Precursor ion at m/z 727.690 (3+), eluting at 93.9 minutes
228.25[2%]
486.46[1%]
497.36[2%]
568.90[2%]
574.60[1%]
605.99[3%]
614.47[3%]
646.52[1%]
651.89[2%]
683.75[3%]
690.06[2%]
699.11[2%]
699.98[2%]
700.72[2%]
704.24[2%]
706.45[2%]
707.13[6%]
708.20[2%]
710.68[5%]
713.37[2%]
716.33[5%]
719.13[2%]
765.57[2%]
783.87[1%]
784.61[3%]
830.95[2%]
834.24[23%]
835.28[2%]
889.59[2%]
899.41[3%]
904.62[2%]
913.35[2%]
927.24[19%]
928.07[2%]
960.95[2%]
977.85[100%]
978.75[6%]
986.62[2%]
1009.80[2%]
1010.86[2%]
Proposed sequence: (+57.02)-GITWGEDTLMEYLENPKK
Reliability: very low
Identified fragments: 228.25: b2 | 497.36: b4-H2O | 834.24: y14^2 | 899.41: b8-H2O | 927.24: y15^2 | 977.85: y16^2

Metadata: Organism of origin: Mus musculus. Experimental condition: strain: C57BL/6J; material: soleus muscle; treatment: hypergravity. Protein digestion was performed with trypsin. MS/MS acquired on LTQ Orbitrap Elite. Low-resolution MS/MS; allow 0.5 m/z on fragment masses.